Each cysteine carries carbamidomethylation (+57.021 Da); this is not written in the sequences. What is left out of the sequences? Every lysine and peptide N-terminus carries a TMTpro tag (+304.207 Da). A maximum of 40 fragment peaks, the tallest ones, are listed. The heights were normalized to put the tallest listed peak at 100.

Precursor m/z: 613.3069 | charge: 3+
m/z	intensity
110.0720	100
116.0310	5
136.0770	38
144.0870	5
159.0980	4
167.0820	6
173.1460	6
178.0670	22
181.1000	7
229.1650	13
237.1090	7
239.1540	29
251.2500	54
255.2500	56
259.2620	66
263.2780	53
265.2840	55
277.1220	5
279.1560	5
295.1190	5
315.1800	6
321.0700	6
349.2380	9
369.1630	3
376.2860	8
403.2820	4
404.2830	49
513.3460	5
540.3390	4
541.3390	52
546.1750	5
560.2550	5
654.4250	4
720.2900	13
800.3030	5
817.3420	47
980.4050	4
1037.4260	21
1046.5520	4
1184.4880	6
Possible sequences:
* VHLFGYPCCQPR	0.99
Error: -5.4 ppm
Matched intensity: 45%
Bond coverage: 8 of 11
Residues whose order the peaks leave open: C9-R12
Peak annotations: {"y4": 560.2550, "y5": 720.2900, "y6": 817.3420, "y7": 980.4050, "y8": 1037.4260, "y9": 1184.4880, "b1": 404.2830, "b2": 541.3390, "b3": 654.4250, "a1": 376.2860, "a2": 513.3460, "int(CC)": 321.0700, "int(PCCQ)": 546.1750, "imm(H)": 110.0720, "imm(Y)": 136.0770}

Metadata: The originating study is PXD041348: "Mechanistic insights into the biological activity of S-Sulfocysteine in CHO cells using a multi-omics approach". Derived from Cricetulus griseus. Experimental condition: run type: fraction series; strain: CHO-K1 GS; material: cells; extract: tryptic peptides, high pH reversed-phase fraction; fraction: fraction 4. Proteolysis: trypsin. Mass spectrometer: timsTOF Pro.